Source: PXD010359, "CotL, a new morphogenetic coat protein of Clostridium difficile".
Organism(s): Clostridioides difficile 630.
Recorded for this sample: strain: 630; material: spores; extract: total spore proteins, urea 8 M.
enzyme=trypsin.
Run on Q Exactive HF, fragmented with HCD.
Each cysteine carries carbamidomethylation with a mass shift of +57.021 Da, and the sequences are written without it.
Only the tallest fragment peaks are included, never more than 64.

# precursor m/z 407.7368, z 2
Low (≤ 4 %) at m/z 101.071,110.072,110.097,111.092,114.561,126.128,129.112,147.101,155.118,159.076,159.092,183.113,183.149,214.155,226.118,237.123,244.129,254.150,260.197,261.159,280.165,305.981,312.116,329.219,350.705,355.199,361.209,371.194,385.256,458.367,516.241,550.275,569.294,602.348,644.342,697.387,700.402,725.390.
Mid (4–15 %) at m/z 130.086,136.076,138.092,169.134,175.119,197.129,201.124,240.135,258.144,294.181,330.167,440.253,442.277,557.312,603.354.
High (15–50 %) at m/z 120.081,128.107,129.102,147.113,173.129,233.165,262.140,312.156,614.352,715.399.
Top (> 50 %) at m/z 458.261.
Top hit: VTGVPVDK - 99%
Theoretical neutral mass: 813.4596 Da
Explained intensity: 70%
Bonds covered: 7 of 7
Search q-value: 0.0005
Source protein: Cell wall biosynthesis protein (CD630_13440, Q18BK9)
Protein positions: 176-183
Taxon: Clostridioides difficile
Measured neutral mass: 813.459 Da
Order not shown by the fragments: none
Fragment matches: y1 147.11; y2 262.14; y3 361.21; y4 458.26; y6 614.35; y7 715.40; b2 201.12; b3 258.14; y1-H2O 129.10; y1-NH3 130.09; y2-H2O 244.13; y4-H2O 440.25; y7-H2O 697.39; b2-H2O 183.11; b3-H2O 240.14; a2 173.13; int. TG 159.08; int. VP-CO 169.13; int. VP 197.13; int. GVP 254.15; int. PVD 312.16; int. TGVP 355.20